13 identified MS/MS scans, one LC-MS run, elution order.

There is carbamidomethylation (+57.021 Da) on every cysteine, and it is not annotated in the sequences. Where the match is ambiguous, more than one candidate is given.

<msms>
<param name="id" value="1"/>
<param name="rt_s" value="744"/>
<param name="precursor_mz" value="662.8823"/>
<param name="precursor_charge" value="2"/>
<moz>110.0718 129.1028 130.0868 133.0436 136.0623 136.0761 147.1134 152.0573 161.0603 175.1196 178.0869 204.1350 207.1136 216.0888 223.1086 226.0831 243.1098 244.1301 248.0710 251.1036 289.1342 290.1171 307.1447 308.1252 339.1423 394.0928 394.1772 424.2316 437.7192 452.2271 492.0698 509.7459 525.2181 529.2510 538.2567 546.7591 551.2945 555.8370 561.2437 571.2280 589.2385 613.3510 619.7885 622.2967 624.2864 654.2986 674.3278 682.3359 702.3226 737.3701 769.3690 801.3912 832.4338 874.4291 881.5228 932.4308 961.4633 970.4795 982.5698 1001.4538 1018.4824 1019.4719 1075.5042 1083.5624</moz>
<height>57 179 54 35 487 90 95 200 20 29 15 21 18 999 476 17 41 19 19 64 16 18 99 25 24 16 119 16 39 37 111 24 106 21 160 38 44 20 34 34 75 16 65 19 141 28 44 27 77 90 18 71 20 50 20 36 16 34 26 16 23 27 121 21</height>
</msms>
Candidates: {"VDKTGIVHASIGK": 0.90}
Bonds covered: 6 of 12
Peak labels: 110.0718 is imm. H, 129.1028 is y1-H2O, 130.0868 is y1-NH3, 147.1134 is y1, 204.1350 is y2, 555.8370 is y11^2, 613.3510 is y12^2, 881.5228 is y9, 982.5698 is y10
Another precursor seems to contribute: SYGGSHIVMSCK [z=2] - 251.1036 is b2, 307.1447 is y2, 308.1252 is b3, 394.1772 is y3, 525.2181 is y4, 589.2385 is b6, 624.2864 is y5, 702.3226 is b7, 737.3701 is y6, 801.3912 is b8, 874.4291 is y7, 932.4308 is b9, 961.4633 is y8, 1018.4824 is y9, 1019.4719 is b10, 1075.5042 is y10

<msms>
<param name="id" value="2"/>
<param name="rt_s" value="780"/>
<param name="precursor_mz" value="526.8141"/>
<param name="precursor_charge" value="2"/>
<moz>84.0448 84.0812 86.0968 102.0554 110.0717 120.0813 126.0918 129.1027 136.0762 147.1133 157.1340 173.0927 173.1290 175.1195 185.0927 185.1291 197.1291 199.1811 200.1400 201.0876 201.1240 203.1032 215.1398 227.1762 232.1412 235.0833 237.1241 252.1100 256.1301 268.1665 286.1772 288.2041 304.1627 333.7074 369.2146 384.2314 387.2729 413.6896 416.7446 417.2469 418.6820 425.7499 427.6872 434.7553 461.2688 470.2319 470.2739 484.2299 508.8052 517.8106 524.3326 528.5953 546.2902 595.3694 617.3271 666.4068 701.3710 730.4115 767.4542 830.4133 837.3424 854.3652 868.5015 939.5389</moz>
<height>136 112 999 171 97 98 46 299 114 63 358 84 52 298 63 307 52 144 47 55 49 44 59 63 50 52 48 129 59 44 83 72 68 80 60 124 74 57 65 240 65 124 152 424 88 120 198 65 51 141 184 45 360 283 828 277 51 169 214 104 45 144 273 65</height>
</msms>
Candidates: {"LATTAAHVLR": 0.99}
Bonds covered: 9 of 9
Peak labels: 86.0968 is imm. L/I, 110.0717 is imm. H, 157.1340 is a2, 173.0927 is AT internal, 175.1195 is y1, 185.0927 is TT-H2O internal, 185.1291 is b2, 203.1032 is TT internal, 268.1665 is b3-H2O, 286.1772 is b3, 288.2041 is y2, 333.7074 is y6^2, 369.2146 is b4-H2O, 384.2314 is y7^2, 387.2729 is y3, 425.7499 is y8-H2O^2, 434.7553 is y8^2, 461.2688 is y9-H2O^2, 470.2739 is y9^2, 517.8106 is precursor-H2O^2, 524.3326 is y4, 595.3694 is y5, 666.4068 is y6, 767.4542 is y7, 868.5015 is y8, 939.5389 is y9

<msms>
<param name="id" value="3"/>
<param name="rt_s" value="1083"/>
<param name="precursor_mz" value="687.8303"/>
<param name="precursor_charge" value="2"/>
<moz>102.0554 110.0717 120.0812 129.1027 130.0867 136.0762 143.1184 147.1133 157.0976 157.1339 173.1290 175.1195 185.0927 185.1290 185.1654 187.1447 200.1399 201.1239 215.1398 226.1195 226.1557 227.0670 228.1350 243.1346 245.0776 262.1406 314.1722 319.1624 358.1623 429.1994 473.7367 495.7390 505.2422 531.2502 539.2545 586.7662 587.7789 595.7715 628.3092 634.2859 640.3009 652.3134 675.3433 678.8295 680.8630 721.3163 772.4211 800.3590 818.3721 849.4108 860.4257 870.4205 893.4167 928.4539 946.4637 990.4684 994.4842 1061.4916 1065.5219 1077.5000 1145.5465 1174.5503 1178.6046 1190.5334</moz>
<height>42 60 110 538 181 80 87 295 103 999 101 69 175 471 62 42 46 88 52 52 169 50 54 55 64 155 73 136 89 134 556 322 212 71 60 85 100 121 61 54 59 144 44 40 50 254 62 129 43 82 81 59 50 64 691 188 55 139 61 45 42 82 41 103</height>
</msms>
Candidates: {"ALEDPKSEWGDK": 0.99}
Bonds covered: 11 of 11
Peak labels: 102.0554 is imm. E, 129.1027 is y1-H2O, 130.0867 is y1-NH3, 147.1133 is y1, 157.1339 is a2, 185.1290 is b2, 215.1398 is LE-CO internal, 226.1557 is PK internal, 227.0670 is ED-H2O internal, 243.1346 is LE internal, 245.0776 is ED internal, 262.1406 is y2, 314.1722 is b3, 319.1624 is y3, 358.1623 is LED internal, 429.1994 is b4, 473.7367 is y8^2, 505.2422 is y4, 531.2502 is y9^2, 586.7662 is y10-H2O^2, 595.7715 is y10^2, 628.3092 is PKSEW internal, 634.2859 is y5, 652.3134 is y11^2, 678.8295 is precursor-H2O^2, 721.3163 is y6, 849.4108 is y7, 870.4205 is b8, 928.4539 is y8-H2O, 946.4637 is y8, 1061.4916 is y9, 1190.5334 is y10

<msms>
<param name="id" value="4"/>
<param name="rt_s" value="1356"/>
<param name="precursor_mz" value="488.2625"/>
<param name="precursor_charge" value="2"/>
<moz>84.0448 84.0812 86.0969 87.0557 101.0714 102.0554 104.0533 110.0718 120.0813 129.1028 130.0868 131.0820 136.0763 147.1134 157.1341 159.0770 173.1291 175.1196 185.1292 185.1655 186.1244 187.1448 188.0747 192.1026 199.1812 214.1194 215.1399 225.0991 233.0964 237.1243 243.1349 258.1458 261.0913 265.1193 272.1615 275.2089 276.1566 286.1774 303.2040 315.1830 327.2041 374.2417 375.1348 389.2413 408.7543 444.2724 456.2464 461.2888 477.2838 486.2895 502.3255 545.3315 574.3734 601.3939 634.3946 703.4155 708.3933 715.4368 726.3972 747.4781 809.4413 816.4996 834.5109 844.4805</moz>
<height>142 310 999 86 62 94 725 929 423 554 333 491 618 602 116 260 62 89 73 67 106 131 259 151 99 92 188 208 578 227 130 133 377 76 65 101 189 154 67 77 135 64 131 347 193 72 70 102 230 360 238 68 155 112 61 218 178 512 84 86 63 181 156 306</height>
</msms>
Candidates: {"MENVILEK": 0.99}
Bonds covered: 7 of 7
Peak labels: 84.0448 is imm. E-H2O, 84.0812 is imm. K-NH3, 86.0969 is imm. L/I, 87.0557 is imm. N, 102.0554 is imm. E, 104.0533 is imm. M, 129.1028 is y1-H2O, 130.0868 is y1-NH3, 147.1134 is y1, 233.0964 is a2, 258.1458 is y2-H2O, 261.0913 is b2, 276.1566 is y2, 327.2041 is NVI internal, 375.1348 is b3, 389.2413 is y3, 456.2464 is ENVI internal, 502.3255 is y4, 601.3939 is y5, 715.4368 is y6, 844.4805 is y7
Another precursor seems to contribute: SALEIWKK [z=2] - 159.0770 is b2, 272.1615 is b3, 275.2089 is y2, 461.2888 is y3, 574.3734 is y4, 703.4155 is y5, 816.4996 is y6

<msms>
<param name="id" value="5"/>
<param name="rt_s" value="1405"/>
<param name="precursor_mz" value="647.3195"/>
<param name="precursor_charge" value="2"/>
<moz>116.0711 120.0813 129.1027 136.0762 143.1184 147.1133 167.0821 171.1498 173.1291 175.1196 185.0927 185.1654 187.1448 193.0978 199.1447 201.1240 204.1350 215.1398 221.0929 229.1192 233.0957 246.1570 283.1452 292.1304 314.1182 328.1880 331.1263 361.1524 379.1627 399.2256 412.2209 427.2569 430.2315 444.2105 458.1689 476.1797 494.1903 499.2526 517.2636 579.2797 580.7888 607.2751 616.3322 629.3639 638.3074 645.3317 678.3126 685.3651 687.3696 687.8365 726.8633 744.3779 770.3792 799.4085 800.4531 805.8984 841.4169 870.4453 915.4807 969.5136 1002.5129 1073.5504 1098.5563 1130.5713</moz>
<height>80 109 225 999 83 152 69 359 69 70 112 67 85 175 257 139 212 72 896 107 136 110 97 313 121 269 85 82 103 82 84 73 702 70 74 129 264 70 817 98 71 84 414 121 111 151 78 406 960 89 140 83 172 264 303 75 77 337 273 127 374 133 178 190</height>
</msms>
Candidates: {"YGASDIAVSPEGK": 0.99}
Bonds covered: 11 of 12
Peak labels: 129.1027 is y1-H2O, 136.0762 is imm. Y, 147.1133 is y1, 167.0821 is SP-H2O internal, 185.0927 is SP internal, 193.0978 is a2, 201.1240 is DI-CO internal, 204.1350 is y2, 221.0929 is b2, 229.1192 is DI internal, 292.1304 is b3, 331.1263 is GASD internal, 361.1524 is b4-H2O, 379.1627 is b4, 399.2256 is DIAV internal, 412.2209 is y4-H2O, 430.2315 is y4, 476.1797 is b5-H2O, 494.1903 is b5, 499.2526 is y5-H2O, 517.2636 is y5, 579.2797 is a6, 607.2751 is b6, 616.3322 is y6, 678.3126 is b7, 687.3696 is y7, 800.4531 is y8, 915.4807 is y9, 1002.5129 is y10, 1073.5504 is y11, 1130.5713 is y12

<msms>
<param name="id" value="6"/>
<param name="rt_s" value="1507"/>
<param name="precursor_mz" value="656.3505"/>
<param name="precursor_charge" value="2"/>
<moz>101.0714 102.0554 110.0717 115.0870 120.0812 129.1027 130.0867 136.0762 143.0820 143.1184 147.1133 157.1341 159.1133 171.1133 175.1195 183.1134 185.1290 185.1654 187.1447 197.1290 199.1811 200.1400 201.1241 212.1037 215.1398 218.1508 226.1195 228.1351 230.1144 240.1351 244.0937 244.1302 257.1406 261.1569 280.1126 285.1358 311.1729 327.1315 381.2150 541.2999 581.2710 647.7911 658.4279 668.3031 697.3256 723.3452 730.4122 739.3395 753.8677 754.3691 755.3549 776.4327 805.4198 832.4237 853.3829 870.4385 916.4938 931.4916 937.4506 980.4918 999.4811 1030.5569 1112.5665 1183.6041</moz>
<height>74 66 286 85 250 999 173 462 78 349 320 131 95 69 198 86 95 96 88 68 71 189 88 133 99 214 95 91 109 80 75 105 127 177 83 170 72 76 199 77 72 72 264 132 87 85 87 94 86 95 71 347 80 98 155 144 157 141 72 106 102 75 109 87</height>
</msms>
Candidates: {"KALEGADFVYAK": 0.99}
Bonds covered: 8 of 11
Peak labels: 102.0554 is imm. E, 120.0812 is imm. F, 129.1027 is y1-H2O, 130.0867 is y1-NH3, 136.0762 is imm. Y, 147.1133 is y1, 183.1134 is b2-NH3, 200.1400 is b2, 201.1241 is y2-NH3, 218.1508 is y2, 244.0937 is GAD internal, 381.2150 is y3, 832.4237 is b8, 870.4385 is y8, 931.4916 is b9, 999.4811 is y9, 1112.5665 is y10, 1183.6041 is y11

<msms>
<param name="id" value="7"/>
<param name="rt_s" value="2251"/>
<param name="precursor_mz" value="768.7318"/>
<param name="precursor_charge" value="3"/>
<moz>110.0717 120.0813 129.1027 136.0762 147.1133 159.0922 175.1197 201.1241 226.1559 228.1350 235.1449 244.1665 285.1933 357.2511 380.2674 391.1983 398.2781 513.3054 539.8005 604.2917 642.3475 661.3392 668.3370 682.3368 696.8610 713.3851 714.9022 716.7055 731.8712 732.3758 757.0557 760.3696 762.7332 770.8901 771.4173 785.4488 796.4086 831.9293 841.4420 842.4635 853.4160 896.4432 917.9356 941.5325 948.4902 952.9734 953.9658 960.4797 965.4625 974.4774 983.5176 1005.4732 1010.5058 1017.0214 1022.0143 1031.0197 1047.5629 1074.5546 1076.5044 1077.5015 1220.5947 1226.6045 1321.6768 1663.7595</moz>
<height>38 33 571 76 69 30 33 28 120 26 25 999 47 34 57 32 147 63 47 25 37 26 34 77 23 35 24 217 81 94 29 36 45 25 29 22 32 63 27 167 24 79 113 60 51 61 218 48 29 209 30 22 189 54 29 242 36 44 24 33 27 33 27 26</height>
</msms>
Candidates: {"GVKLDEAQAAGADHVGGEELIPK": 0.99}
Bonds covered: 18 of 22
Peak labels: 110.0717 is imm. H, 129.1027 is a2, 147.1133 is y1, 226.1559 is y2-H2O, 244.1665 is y2, 285.1933 is b3, 357.2511 is y3, 380.2674 is b4-H2O, 398.2781 is b4, 513.3054 is b5, 539.8005 is y10^2, 642.3475 is b6, 661.3392 is y13^2, 682.3368 is b14^2, 696.8610 is y14^2, 713.3851 is b7, 716.7055 is y21^3, 731.8712 is b15^2, 732.3758 is y15^2, 762.7332 is precursor-H2O^3, 785.4488 is y7, 796.4086 is y16^2, 831.9293 is y17^2, 841.4420 is b8, 842.4635 is y8, 853.4160 is b18^2, 896.4432 is y18^2, 917.9356 is b19^2, 941.5325 is y9, 953.9658 is y19^2, 974.4774 is b20^2, 983.5176 is b10, 1010.5058 is y20^2, 1022.0143 is b21-H2O^2, 1031.0197 is b21^2, 1074.5546 is y21^2, 1226.6045 is b13, 1321.6768 is y13

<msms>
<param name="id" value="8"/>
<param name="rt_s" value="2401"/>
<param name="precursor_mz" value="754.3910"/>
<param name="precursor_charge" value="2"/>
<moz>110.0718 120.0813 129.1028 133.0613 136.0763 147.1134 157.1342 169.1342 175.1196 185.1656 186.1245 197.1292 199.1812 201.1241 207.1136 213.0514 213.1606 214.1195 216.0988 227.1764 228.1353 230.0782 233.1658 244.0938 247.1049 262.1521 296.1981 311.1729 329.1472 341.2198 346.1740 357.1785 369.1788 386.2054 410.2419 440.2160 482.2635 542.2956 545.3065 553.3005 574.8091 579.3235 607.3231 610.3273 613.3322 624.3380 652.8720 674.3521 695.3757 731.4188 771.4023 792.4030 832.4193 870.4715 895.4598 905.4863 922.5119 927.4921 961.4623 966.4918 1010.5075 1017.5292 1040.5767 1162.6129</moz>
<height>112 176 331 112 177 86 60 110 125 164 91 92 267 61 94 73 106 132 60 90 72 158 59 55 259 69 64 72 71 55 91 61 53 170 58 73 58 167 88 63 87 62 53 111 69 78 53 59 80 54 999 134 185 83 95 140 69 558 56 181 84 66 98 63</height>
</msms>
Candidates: {"(pyro)-QKEIAAAAEAPVVNN": 0.99}
Bonds covered: 10 of 14
Peak labels: 133.0613 is y1, 214.1195 is AAA internal, 230.0782 is y2-NH3, 247.1049 is y2, 296.1981 is PVV internal, 329.1472 is y3-NH3, 346.1740 is y3, 369.1788 is b3, 410.2419 is PVVN internal, 482.2635 is b4, 542.2956 is y5, 553.3005 is b5, 613.3322 is y6, 624.3380 is b6, 695.3757 is b7, 895.4598 is b9, 966.4918 is b10, 1162.6129 is b12

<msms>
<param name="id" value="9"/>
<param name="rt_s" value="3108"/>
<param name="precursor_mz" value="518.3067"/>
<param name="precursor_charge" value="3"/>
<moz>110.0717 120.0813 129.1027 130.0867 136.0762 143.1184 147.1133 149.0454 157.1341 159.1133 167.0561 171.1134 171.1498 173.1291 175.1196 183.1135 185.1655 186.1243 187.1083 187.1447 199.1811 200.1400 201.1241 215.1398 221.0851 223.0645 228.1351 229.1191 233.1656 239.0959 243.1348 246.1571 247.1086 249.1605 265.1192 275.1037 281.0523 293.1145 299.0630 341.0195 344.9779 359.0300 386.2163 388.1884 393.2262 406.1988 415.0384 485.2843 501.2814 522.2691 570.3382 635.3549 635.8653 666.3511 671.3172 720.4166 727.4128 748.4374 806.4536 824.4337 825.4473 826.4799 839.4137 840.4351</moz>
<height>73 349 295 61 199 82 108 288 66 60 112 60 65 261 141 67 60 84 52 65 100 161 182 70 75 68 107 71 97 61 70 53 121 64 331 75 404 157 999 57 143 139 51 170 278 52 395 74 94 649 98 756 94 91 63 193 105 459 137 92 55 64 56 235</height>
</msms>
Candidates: {"LGLSLDKVEIVNPR": 0.90}
Bonds covered: 7 of 13
Peak labels: 143.1184 is a2, 171.1134 is b2, 175.1196 is y1, 386.2163 is y3, 485.2843 is y4, 720.4166 is y13^2, 727.4128 is y6, 826.4799 is y7

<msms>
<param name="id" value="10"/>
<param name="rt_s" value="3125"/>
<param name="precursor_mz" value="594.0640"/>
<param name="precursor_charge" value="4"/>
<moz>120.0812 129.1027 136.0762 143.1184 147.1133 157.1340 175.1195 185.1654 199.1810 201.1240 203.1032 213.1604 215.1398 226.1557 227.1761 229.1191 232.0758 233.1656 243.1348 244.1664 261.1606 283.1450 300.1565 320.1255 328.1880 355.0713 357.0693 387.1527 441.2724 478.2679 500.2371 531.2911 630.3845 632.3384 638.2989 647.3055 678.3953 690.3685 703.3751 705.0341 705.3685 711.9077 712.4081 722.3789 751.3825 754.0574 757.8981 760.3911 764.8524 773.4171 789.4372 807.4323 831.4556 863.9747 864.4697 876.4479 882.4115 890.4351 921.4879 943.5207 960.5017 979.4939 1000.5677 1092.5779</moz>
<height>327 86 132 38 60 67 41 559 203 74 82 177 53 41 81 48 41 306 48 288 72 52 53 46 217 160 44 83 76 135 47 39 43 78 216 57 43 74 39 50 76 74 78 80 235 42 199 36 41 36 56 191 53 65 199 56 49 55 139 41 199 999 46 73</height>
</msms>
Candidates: {"LFGDVDIVASSKDKNYTYIPK": 0.90}
Bonds covered: 9 of 20
Peak labels: 120.0812 is imm. F, 129.1027 is y1-H2O, 136.0762 is imm. Y, 147.1133 is y1, 226.1557 is y2-H2O, 233.1656 is a2, 244.1664 is y2, 261.1606 is b2, 320.1255 is FGD internal, 328.1880 is VDI internal, 387.1527 is GDVD internal, 647.3055 is b6, 705.0341 is y19^3, 705.3685 is y19^3 isotope, 722.3789 is y12^2, 754.0574 is y20^3, 757.8981 is y13^2, 760.3911 is b7, 807.4323 is y14^2, 863.9747 is y15^2, 921.4879 is y16^2

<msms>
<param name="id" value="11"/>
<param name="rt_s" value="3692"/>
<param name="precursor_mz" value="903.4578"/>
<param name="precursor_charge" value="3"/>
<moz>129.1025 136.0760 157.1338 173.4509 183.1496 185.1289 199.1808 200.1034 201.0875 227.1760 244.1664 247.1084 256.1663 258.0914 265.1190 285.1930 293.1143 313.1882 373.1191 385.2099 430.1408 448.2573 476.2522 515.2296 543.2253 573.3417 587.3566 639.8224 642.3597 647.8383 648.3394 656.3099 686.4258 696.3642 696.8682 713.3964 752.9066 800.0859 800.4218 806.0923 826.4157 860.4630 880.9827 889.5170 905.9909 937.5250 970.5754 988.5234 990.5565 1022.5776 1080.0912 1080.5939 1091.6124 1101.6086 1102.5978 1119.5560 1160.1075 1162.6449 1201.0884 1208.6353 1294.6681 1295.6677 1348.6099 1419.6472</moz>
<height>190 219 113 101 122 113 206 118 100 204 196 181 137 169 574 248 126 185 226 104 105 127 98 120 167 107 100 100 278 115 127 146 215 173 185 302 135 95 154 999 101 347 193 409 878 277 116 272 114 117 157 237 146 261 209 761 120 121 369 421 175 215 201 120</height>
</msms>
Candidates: {"EYPCDGIIAVNDKAATTPVLAQSFK": 0.90}
Bonds covered: 10 of 24
Peak labels: 129.1025 is y1-H2O, 136.0760 is imm. Y, 265.1190 is a2, 293.1143 is b2, 313.1882 is LAQ internal, 373.1191 is PCD internal, 430.1408 is PCDG internal, 543.2253 is PCDGI internal, 656.3099 is PCDGII internal, 806.0923 is y23^3, 880.9827 is y17^2, 889.5170 is y8, 937.5250 is y18^2, 990.5565 is y9, 1022.5776 is y20^2, 1080.0912 is y21^2, 1080.5939 is y21^2 isotope, 1091.6124 is y10, 1160.1075 is y22^2, 1162.6449 is y11, 1208.6353 is y23^2

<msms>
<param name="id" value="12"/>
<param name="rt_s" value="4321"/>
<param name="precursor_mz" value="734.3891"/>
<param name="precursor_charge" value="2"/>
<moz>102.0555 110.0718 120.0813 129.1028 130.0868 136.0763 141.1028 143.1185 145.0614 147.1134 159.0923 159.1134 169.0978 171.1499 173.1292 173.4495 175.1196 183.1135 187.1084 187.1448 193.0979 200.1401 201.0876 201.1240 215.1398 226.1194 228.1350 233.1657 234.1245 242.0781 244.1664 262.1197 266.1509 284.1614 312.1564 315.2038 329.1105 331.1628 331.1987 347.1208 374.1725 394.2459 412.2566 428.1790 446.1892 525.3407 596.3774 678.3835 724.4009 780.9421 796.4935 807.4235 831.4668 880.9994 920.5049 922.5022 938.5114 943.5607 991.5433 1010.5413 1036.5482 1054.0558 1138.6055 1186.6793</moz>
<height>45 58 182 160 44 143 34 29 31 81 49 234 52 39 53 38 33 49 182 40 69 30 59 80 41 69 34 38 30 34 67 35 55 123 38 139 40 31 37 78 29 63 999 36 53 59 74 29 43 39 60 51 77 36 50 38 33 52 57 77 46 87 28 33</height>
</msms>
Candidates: {"LSEFALETVFSPK": 0.99}
Bonds covered: 9 of 12
Peak labels: 102.0555 is imm. E, 120.0813 is imm. F, 129.1028 is y1-H2O, 130.0868 is y1-NH3, 147.1134 is y1, 173.1292 is a2, 183.1135 is b2-H2O, 201.1240 is b2, 244.1664 is y2, 312.1564 is b3-H2O, 331.1987 is y3, 678.3835 is y6, 807.4235 is y7, 920.5049 is y8, 991.5433 is y9, 1138.6055 is y10

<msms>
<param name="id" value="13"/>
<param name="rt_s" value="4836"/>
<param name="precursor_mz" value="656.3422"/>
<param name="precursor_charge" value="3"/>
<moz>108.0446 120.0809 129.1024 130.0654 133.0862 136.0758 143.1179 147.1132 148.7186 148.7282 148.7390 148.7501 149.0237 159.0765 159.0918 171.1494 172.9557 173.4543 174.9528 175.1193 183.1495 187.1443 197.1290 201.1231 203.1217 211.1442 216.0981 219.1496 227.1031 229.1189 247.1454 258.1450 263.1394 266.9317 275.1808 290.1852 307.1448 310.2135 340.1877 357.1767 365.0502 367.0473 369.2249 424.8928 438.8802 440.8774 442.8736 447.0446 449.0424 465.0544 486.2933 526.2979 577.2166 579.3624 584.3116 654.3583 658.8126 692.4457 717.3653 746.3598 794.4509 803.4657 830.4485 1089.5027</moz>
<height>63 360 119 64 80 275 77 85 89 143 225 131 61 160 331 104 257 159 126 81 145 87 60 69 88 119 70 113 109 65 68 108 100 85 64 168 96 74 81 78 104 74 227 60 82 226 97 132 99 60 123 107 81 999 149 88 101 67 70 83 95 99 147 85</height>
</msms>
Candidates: {"VMELMAAVDEWIPLPPR": 0.90}
Bonds covered: 6 of 16
Peak labels: 159.0918 is imm. W, 175.1193 is y1, 203.1217 is a2, 290.1852 is y5^2, 357.1767 is AAVD internal, 369.2249 is y3, 579.3624 is y5, 692.4457 is y6, 746.3598 is b7, 1089.5027 is b10

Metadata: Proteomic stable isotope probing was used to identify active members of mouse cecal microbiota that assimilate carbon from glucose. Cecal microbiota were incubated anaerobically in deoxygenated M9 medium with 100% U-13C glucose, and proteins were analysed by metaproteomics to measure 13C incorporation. Recorded for this sample: organism: mouse cecal microbiota; treatment: 100% U-13C glucose labelling; medium: deoxygenated M9 medium with 0.3 g/L sodium thioglycolate; setting: anaerobic incubation. Peptides were produced with trypsin as the protease. Which instrument and fragmentation? Orbitrap Fusion Lumos and HCD.